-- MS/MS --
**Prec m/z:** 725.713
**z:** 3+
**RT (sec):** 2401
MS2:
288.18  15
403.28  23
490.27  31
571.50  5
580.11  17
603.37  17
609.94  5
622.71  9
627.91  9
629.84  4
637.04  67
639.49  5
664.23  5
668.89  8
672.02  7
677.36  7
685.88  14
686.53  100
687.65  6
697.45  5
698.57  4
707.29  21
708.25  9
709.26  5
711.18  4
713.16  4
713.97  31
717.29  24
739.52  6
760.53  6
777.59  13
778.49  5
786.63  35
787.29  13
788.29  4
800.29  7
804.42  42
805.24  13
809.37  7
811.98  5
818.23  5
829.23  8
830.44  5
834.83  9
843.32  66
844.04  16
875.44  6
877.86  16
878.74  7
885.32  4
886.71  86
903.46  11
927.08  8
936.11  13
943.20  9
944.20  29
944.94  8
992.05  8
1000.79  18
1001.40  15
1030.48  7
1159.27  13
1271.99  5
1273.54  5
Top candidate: LSEIDKEQSELVSNLSDLR
How sure: 0.99
Modified residues: none
Theoretical neutral mass: 2174.1067 Da
Intensity explained: 63%
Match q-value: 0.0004
From protein: Septation ring formation regulator EzrA (ezrA, A0A2T5IR57)
Location: 393-411
Taxon: Trichococcus patagoniensis
Precursor neutral mass: 2174.117 Da
Order taken from the database: L1-D5, K6-S9
Peak labels:
| m/z | ion |
|---|---|
| 288.18 | y2 |
| 403.28 | y3 |
| 490.27 | y4 |
| 603.37 | y5 |
| 717.29 | y6 |
| 804.42 | y7 |
| 903.46 | y8 |
| 809.37 | y14^2+ |
| 1030.48 | b9 |
| 580.11 | b10^2+ |
| 637.04 | b11^2+ |
| 686.53 | b12^2+ |
| 786.63 | b14^2+ |
| 843.32 | b15^2+ |
| 886.71 | b16^2+ |
| 944.94 | b17^2+ |
| 1001.40 | b18^2+ |
| 627.91 | b11-18^2+ |
| 677.36 | b12-18^2+ |
| 877.86 | b16-18^2+ |
| 992.05 | b18-18^2+ |
| 805.24 | y7 13C |

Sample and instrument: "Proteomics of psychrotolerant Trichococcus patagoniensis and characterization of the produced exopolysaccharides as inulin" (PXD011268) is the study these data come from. Origin (species): Trichococcus patagoniensis. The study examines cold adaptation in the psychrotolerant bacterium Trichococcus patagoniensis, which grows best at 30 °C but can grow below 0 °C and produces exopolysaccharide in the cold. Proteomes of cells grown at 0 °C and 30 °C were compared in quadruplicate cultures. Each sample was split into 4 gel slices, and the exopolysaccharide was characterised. The sample: strain: DSM 18806T; material: cells; treatment: growth at 0 °C; extract: French press lysate, in-gel tryptic digest; fraction: gel slice b. Protein cleavage by trypsin. Precursors were fragmented using CID; instrument: LTQ Orbitrap. Fragment m/z values are accurate only to about 0.5.